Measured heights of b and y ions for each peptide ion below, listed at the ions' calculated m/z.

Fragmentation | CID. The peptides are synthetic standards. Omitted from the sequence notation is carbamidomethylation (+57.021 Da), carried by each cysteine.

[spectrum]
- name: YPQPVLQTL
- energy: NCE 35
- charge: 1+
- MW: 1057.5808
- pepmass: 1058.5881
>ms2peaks
361.208 2% y3;
389.182 6% b3;
474.292 4% y4;
486.235 1% b4;
573.361 3% y5;
585.303 27% b5;
670.413 100% y6;
698.387 44% b6;
798.472 20% y7;
826.446 63% b7;
895.525 11% y8;
927.493 24% b8

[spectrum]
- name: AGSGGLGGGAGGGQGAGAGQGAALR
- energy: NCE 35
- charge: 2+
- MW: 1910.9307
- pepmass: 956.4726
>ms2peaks
273.119 1% b4;
288.203 5% y2;
330.141 1% b5;
359.240 17% y3;
430.277 9% y4;
443.225 5% b6;
487.299 30% y5;
500.246 2% b7;
557.268 3% b8;
557.292 3% y13(2+);
585.802 1% y14(2+);
614.289 5% b9;
614.313 5% y15(2+);
615.357 10% y6;
672.379 71% y7;
678.342 2% y17(2+);
685.326 8% b10;
735.364 20% y19(2+);
742.348 7% b11;
743.416 21% y8;
791.906 19% y20(2+);
799.369 6% b12;
800.437 100% y9;
820.417 16% y21(2+);
848.927 44% y22(2+);
856.391 8% b13;
871.474 25% y10;
892.443 45% y23(2+);
920.954 12% y24(2+);
928.496 84% y11;
984.449 20% b14;
1041.471 7% b15;
1056.554 14% y12;
1112.508 25% b16;
1113.576 35% y13;
1169.529 6% b17;
1170.597 35% y14;
1227.619 95% y15;
1240.567 22% b18;
1297.588 6% b19;
1298.656 30% y16;
1355.677 27% y17;
1412.699 32% y18;
1425.646 23% b20;
1469.720 56% y19;
1482.668 4% b21;
1553.705 16% b22;
1582.804 2% y20;
1624.742 13% b23;
1696.847 1% y22;
1737.826 20% b24

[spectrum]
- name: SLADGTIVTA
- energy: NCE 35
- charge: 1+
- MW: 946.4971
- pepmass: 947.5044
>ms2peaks
272.160 1% b3;
290.171 1% y3;
387.187 3% b4;
403.255 1% y4;
444.209 4% b5;
545.257 15% b6;
561.324 6% y6;
658.341 61% b7;
676.351 21% y7;
747.388 12% y8;
757.409 100% b8;
858.457 75% b9